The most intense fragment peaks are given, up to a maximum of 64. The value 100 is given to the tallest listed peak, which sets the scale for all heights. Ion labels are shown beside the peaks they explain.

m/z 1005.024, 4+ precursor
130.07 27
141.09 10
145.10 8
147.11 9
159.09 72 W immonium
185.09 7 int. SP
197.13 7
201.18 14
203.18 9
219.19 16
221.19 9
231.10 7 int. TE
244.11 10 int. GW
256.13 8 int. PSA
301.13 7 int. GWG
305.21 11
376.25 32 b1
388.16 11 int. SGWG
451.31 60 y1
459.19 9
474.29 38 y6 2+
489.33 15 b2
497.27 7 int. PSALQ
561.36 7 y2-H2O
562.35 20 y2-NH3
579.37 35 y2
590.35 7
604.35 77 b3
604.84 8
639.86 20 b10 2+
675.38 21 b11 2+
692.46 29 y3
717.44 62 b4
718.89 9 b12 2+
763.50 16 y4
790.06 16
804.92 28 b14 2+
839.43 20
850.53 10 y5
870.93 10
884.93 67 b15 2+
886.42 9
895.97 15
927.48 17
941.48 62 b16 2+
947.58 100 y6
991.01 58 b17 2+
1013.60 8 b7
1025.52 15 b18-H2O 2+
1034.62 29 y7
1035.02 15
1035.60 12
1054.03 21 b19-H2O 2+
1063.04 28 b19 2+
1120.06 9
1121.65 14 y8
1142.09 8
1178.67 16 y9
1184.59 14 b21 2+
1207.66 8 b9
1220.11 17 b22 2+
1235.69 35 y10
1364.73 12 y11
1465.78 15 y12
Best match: [+304.2054]-AIDIPAQGHAASGDC[+57.0215]IVSGWGALTEGGSSPSALQK[+304.2054] - 99%
Formula: C159[13C]14H278N48[15N]2O57S; Calculated mass: 4016.0523 Da; Cleavages seen: 28 of 34; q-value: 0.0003; Measured neutral mass: 4016.067 Da; Residues the ladder does not order: P5-Q7, G8-H9, G13-D14, S18-G19, W20-G21

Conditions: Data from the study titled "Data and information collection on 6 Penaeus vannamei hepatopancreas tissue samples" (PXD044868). Origin (species): Penaeus vannamei. Sample details: material: hepatopancreas; treatment: white spot syndrome virus infection; time: 12 h post infection. Protein cleavage by trypsin. The data come from Q Exactive HF.